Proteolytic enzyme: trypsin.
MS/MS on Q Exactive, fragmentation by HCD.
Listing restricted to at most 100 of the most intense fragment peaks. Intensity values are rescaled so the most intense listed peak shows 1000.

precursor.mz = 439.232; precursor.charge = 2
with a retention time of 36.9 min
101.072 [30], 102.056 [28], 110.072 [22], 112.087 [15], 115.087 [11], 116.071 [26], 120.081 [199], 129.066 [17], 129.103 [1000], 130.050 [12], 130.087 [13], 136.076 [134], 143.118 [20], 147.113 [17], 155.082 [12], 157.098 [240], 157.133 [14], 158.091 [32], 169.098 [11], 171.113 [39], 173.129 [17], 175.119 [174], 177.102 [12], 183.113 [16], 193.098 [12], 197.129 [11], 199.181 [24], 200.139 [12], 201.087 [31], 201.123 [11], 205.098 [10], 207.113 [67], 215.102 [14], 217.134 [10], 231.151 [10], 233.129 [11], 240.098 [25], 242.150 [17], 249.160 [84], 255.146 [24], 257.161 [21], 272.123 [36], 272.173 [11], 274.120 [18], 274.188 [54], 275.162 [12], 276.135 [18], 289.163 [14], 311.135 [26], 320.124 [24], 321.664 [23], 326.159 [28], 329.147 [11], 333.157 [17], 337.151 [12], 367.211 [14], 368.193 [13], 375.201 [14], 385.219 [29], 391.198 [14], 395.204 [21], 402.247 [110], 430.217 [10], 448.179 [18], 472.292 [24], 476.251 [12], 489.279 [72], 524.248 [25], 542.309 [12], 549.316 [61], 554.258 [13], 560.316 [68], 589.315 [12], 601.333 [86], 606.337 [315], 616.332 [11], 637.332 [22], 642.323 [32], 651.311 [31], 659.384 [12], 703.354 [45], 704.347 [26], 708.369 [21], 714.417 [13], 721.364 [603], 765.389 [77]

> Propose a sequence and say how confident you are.
1. GVDGFQVR - 99%

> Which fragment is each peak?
[(129.103, "a2"), (721.364, "y6"), (606.337, "y5"), (157.098, "b2"), (120.081, "immonium F"), (175.119, "y1"), (402.247, "y3"), (549.316, "y4"), (274.188, "y2"), (272.123, "b3"), (158.091, "y1-NH3"), (101.072, "immonium Q"), (385.219, "y3-NH3"), (311.135, "b4-H2O"), (320.124, "internal DGF"), (257.161, "y2-NH3"), (276.135, "internal FQ"), (333.157, "internal GFQ"), (112.087, "immonium R-NH3"), (215.102, "internal VD"), (375.201, "internal FQV"), (589.315, "y5-NH3"), (275.162, "y4 2+"), (177.102, "internal GF-CO"), (329.147, "b4"), (205.098, "internal GF")]

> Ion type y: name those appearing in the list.
y1, y2, y3, y4, y5 and y6.

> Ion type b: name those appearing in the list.
b2, b3 and b4.